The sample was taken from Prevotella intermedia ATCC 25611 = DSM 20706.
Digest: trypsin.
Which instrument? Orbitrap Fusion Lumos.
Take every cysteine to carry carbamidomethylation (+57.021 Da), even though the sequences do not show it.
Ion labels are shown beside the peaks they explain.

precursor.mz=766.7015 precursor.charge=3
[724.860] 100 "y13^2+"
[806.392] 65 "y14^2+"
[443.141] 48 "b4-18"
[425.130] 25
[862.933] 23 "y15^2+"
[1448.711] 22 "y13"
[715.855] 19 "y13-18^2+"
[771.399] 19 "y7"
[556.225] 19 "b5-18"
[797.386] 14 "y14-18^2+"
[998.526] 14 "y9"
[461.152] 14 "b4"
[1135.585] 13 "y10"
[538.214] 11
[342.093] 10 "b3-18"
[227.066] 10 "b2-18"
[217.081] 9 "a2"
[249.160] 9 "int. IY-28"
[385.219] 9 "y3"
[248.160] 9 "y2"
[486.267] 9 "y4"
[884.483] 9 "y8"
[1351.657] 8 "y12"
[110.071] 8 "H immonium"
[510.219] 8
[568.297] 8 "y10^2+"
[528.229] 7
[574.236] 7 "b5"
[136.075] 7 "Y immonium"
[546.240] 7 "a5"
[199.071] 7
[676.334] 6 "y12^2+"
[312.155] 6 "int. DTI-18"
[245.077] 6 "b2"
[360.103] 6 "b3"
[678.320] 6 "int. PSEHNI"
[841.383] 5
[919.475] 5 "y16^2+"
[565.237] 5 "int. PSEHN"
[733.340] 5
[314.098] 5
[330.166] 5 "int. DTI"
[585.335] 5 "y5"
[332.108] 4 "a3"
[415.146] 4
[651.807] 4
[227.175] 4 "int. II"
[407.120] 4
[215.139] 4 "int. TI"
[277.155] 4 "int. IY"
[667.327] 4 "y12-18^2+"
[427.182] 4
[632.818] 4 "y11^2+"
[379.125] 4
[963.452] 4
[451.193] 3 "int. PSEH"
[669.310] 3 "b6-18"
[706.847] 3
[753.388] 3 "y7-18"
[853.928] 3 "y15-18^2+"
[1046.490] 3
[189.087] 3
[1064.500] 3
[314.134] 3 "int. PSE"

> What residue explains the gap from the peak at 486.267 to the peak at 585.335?
Measured gap 99.068 versus residue mass 99.068: a match to valine (V).

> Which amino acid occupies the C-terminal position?
Lysine, symbol K.

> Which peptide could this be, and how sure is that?
EDDTIIYPSEHNIGEVTHTK
Confidence in the match: 99%

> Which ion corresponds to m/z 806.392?
The m/z 806.392 peak is y14^2+, meaning the last 14 residues (YPSEHNIGEVTHTK), charge 2+.

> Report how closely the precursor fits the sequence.
Calculation gives m/z 766.7010, hence an error of +0.7 ppm.